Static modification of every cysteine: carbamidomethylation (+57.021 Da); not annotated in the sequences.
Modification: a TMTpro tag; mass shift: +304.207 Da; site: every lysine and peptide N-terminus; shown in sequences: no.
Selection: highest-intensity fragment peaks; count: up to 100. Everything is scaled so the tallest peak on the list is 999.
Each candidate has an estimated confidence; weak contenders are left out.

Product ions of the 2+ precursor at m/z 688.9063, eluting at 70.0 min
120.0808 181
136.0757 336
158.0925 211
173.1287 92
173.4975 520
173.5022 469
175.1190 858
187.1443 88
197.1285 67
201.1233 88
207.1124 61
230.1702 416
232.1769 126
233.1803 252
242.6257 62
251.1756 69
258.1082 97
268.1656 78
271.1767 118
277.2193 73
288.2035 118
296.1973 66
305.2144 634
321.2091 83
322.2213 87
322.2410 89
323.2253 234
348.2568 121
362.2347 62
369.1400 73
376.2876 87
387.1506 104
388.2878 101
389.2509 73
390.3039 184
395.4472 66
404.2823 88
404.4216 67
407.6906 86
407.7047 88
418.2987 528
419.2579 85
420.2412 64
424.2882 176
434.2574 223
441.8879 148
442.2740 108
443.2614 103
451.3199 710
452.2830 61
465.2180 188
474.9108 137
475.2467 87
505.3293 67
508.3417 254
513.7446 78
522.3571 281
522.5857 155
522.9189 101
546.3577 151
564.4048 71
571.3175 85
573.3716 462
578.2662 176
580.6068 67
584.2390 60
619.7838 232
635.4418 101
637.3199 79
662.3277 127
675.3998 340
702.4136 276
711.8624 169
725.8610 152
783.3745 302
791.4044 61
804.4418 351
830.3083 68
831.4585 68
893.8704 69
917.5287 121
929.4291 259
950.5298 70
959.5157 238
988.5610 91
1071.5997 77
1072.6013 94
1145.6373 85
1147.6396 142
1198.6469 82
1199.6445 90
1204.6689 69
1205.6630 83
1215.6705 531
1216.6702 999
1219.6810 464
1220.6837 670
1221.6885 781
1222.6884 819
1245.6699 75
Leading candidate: IQEELATLR, probability 99%
PTMs: only the fixed ones | Theoretical neutral mass: 1375.7996 Da | Precursor mass error: -1.1 ppm | Matched intensity: 27% | Cleavages seen: 8 of 8 | Measured neutral mass: 1375.798 Da | Order taken from the database: none
Peaks accounted for: y1 = 175.1190; cleaved tag = 305.2144; b1 = 418.2987; y5 = 573.3716; b4 = 804.4418; b3 = 675.3998; y6 = 702.4136; y8 = 959.5157; y1-NH3 = 158.0925; a1 = 390.3039; b2 = 546.3577; b5 = 917.5287; y2-NH3 = 271.1767; y2 = 288.2035; y4-H2O = 442.2740; int. QEE = 387.1506; y4-NH3 = 443.2614; b7-H2O+i = 1072.6013; b6 = 988.5610; b7-H2O = 1071.5997; y3 = 389.2509; int. QEE-H2O = 369.1400; y7 = 831.4585

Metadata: Material from Rattus norvegicus was analysed. Digest: trypsin. Acquisition: HCD on Orbitrap Fusion.